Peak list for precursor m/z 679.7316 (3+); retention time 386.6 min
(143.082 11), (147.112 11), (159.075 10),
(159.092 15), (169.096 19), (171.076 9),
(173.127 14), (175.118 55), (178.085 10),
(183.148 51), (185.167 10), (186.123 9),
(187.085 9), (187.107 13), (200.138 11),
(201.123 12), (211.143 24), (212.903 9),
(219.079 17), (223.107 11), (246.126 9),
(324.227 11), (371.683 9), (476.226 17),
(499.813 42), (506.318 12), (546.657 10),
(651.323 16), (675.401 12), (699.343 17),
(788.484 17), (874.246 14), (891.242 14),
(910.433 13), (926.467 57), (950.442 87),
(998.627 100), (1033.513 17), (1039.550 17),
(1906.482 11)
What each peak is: y1 +K at 147.112 | y6 at 675.401 | y7 +L at 788.484 | y9 +PL at 998.627 | y9++ at 499.813 | b8 at 699.343 | b10 +LN at 926.467 | b11 +I at 1039.550 | b4-NH3++ at 171.076 | internal IPL at 324.227
Likeliest peptide: KDGGLGGNLNIPLLADITKK
Probability: 0.90
Chemical formula: C90H157N25O28; Theoretical neutral mass: 2036.1630 Da; Precursor error: +4.9 ppm; Cleavages seen: 6 of 19; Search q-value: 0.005; Observed mass: 2036.173 Da

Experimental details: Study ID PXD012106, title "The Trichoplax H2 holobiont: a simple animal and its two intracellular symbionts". The sample was obtained from Trichoplax sp. H2. Peptides were generated by digestion with trypsin. Recorded with HCD fragmentation (instrument: Q Exactive).